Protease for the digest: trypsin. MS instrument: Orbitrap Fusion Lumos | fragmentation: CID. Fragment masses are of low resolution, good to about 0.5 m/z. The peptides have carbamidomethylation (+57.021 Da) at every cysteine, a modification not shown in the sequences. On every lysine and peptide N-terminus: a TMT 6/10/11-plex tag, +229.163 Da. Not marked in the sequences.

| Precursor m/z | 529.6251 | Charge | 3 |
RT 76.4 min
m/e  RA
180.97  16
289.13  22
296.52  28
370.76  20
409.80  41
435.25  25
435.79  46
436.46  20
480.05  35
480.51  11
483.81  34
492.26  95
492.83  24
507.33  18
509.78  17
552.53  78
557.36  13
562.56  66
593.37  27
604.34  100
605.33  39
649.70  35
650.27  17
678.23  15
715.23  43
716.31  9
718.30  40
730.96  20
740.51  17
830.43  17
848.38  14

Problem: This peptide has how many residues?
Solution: 12 amino acid residues.

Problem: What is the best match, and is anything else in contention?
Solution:
#1 LHLFENPAFGGR	0.99

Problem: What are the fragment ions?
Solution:
  604.34 y6
  492.26 b6++
  718.30 y7
  605.33 y6 iso1
  480.05 b2
  649.70 b9++
  593.37 b3
  435.25 b5++
  289.13 y3
  370.76 b4++
  507.33 y5
  830.43 y8-NH3
  740.51 b4
  678.23 b10++

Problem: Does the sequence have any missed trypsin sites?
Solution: No missed cleavages.

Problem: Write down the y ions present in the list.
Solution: y3, y5, y6 and y7.

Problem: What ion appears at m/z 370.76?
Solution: Peak at m/z 370.76, assigned b4++: the first 4 residues (LHLF), charge 2+.